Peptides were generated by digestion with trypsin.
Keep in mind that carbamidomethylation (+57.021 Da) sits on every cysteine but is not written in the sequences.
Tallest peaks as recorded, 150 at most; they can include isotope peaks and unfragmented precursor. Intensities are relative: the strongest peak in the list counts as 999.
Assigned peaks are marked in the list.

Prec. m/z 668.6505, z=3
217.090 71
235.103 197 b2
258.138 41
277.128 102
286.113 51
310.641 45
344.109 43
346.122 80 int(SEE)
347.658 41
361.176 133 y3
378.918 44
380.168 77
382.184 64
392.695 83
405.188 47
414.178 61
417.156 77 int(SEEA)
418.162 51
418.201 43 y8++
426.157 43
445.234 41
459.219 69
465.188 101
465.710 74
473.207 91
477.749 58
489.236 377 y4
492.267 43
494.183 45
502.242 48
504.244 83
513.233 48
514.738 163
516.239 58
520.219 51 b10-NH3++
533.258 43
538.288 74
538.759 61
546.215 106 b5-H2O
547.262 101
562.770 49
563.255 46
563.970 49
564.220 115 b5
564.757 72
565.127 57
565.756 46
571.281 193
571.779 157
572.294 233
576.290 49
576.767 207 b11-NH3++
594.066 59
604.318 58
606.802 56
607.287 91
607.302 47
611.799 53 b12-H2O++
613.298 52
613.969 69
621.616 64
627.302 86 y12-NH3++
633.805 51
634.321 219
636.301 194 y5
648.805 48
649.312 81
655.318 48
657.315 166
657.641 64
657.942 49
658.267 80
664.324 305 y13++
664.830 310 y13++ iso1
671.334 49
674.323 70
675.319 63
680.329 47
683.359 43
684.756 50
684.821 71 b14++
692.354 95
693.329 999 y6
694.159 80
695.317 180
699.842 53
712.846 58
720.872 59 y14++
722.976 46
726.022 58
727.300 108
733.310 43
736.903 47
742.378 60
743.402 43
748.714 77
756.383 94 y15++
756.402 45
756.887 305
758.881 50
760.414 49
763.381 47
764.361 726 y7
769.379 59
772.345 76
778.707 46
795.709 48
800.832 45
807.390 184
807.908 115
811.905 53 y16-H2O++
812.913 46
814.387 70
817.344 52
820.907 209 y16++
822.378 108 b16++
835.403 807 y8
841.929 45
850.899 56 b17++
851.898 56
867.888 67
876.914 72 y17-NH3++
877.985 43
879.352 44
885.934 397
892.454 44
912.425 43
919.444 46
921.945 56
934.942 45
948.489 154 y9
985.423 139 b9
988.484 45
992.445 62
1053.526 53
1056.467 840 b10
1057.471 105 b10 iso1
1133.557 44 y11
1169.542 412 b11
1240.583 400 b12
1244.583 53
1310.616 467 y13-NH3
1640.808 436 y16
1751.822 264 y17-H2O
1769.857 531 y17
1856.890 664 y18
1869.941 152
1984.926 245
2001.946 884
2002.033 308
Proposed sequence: FSEEAIGHNALAAGFQGQ(deam)R (95%)
Mods: deamidation on Q18 | Formula: C87H130N26O29 | Explained intensity: 51% | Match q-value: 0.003